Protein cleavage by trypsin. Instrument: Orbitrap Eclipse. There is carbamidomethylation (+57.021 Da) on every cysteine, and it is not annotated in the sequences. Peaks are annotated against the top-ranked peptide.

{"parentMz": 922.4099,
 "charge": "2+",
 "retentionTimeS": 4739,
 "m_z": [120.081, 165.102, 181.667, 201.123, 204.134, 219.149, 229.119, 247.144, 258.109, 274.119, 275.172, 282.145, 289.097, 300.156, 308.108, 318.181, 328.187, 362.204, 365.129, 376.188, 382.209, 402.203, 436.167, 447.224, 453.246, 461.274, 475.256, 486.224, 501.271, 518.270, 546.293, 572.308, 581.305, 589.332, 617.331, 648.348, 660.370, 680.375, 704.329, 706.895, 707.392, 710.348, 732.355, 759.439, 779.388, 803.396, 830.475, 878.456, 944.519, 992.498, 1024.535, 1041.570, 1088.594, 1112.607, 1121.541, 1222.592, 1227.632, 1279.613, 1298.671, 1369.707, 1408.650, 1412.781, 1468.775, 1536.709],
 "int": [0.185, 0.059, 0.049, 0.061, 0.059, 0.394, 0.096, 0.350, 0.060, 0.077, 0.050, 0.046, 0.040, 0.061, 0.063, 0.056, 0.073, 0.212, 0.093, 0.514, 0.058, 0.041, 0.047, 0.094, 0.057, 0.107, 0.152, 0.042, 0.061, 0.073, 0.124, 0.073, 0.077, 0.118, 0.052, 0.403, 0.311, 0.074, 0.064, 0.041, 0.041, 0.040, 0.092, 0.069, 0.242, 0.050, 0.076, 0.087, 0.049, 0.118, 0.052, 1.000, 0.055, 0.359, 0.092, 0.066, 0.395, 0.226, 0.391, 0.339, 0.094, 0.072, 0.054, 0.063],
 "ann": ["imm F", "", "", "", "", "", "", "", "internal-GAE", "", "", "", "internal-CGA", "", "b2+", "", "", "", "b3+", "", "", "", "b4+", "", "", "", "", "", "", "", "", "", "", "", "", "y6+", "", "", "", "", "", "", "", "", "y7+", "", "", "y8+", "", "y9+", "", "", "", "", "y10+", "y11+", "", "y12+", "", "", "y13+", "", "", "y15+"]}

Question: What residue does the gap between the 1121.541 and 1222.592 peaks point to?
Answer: Difference 101.051, in line with threonine (T) (residue mass 101.048).

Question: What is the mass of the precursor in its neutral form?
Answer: The m/z less the proton mass (1.00728), all multiplied by 2, is 1842.805 Da.

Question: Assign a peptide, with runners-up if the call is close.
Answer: {"FCGAEGTENVMPASAFR": "99%"}
Further peaks fit a co-eluting peptide: FVEVAADAPNAVAQVSAGK/2 at m/z 922.48, with 204.134: y2+; 247.144: b2+; 275.172: y3+; 362.204: y4+; 376.188: b3+; 461.274: y5+; 475.256: b4+; 546.293: b5+; 589.332: y6+; 617.331: b6+; 660.370: y7+; 732.355: b7+; 759.439: y8+; 803.396: b8+; 830.475: y9+; 944.519: y10+; 1041.570: y11+; 1112.607: y12+; 1227.632: y13+; 1298.671: y14+; 1369.707: y15+; 1468.775: y16+